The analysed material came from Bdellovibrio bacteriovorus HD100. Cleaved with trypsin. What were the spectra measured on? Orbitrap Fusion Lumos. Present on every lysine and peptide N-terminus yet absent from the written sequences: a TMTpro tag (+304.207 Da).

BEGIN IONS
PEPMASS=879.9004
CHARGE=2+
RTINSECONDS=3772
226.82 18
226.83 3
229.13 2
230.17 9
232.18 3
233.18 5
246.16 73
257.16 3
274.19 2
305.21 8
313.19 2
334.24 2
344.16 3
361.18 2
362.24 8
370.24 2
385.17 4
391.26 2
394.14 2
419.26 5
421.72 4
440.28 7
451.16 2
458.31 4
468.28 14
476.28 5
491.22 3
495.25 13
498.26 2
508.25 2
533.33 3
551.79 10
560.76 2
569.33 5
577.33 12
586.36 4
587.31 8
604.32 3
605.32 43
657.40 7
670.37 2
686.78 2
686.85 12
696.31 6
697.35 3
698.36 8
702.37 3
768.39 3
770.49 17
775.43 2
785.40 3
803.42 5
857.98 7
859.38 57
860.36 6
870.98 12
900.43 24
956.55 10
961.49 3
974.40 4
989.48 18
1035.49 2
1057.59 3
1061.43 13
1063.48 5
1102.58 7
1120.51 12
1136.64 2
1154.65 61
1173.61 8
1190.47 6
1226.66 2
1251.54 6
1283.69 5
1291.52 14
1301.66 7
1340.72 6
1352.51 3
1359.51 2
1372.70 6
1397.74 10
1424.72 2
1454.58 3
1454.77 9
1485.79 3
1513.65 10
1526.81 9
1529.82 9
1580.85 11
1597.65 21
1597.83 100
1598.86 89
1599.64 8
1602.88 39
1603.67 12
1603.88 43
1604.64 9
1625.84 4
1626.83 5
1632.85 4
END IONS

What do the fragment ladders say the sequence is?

The precursor has m/z 879.9004 and charge 2+, which gives a neutral mass of 1757.786 Da.

y ladder (C-terminus first), start = water + proton (19.018):
y2 246.16: +227.14 = a mass that would fit A + R, or L/I + N, or Q + V
y3 361.18: +115.02 = D
y4 508.25: +147.07 = F
y6 696.31: +188.06 = a mass that would fit G + M, or S + T
y7 859.38: +163.07 = Y
y8 974.40: +115.02 = D
y9 1061.43: +87.03 = S
y10 1190.47: +129.04 = E
y11 1291.52: +101.05 = T
Between the last y ion and the whole peptide (MH+): 467.27 = Y with the terminal +304.21

b ions read from the N-terminal end; the starting point is a proton (1.007):
b1 468.28: +467.27 = Y with the terminal +304.21
b2 569.33: +101.05 = T
b3 698.36: +129.03 = E
b4 785.40: +87.04 = S
b5 900.43: +115.03 = D
b6 1063.48: +163.05 = Y
b7 1120.51: +57.03 = G
b8 1251.54: +131.03 = M
b10 1513.65: +262.11 = a mass that would fit D + F
From the last b ion up to MH+ less water: 227.13 = a mass that would fit A + R, or L/I + N, or Q + V

Together the steps give YTESDYGMFD<227.14>, with each open stretch written as its mass.

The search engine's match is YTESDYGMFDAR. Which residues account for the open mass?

The gap of 227.14 is AR, calculated 227.138.
Its calculated mass is 1757.789 Da, and the precursor gives 1757.786.

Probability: 99%
Peak identities:
246.16: y2
361.18: y3
508.25: y4
696.31: y6
859.38: y7
974.40: y8
1061.43: y9
1190.47: y10
1291.52: y11
468.28: b1
569.33: b2
698.36: b3
785.40: b4
900.43: b5
1063.48: b6
1120.51: b7
1251.54: b8
1513.65: b10
229.13: y2-NH3
344.16: y3-NH3
491.22: y4-NH3
440.28: a1
670.37: a3
1035.49: a6
394.14: int MFD
451.16: int GMFD
305.21: whole tag
Likely interfering peptide: GGGEPTGELAQALVR, 2+, precursor 879.99. Ions: y2 274.19, b2 419.26, y4 458.31, b3 476.28, y5 586.36, b4 605.32, y6 657.40, b5 702.37, y7 770.49, b6 803.42, y9 956.55, b8 989.48, y10 1057.59, b9 1102.58, y11 1154.65, b10 1173.61, y12 1283.69, b11 1301.66, y13 1340.72, b12 1372.70, y14 1397.74, b13 1485.79